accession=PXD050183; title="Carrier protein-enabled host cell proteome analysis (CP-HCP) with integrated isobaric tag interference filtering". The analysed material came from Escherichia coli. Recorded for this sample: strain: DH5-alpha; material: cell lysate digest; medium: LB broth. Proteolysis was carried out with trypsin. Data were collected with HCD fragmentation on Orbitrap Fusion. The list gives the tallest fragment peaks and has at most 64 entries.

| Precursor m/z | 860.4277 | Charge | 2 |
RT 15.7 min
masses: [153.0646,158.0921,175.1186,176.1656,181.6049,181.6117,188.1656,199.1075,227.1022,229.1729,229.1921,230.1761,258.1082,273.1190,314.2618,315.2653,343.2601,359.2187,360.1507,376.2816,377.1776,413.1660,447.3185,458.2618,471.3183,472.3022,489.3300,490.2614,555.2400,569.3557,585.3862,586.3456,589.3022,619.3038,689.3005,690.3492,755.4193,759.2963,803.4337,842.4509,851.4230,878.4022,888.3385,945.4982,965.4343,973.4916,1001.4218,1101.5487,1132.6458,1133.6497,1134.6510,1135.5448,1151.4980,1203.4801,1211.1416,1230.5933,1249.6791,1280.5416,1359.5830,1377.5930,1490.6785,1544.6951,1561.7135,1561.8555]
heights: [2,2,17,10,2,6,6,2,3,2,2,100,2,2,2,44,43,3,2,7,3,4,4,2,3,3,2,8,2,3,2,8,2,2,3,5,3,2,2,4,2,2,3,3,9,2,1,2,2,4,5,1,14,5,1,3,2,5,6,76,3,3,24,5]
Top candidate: (+229.16)-IPEGESMQELSDR (0.99)
Backbone bonds with an ion: 10 of 12
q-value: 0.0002
From protein: Probable phosphoglycerate mutase GpmB (gpmB, P0A7A3)
Position in protein: 116-128
Observed mass: 1718.841 Da
Residues the ladder does not order: G4-E5, S11-D12
Annotation: 1377.5930: y12, 175.1186: y1, 1151.4980: y10, 965.4343: y8, 490.2614: y4, 1359.5830: y12-H2O, 1280.5416: y11, 842.4509: b6, 413.1660: internal-PEGE, 227.1022: internal-PE, 755.4193: b5, 1230.5933: b9, 377.1776: y3, 689.3005: y12++, 158.0921: y1-NH3, 199.1075: internal-PE-CO, 973.4916: b7, 851.4230: p-H2O++, 619.3038: y5, 258.1082: internal-QE, 878.4022: y7, 273.1190: y2-NH3, 1101.5487: b8, 360.1507: y3-NH3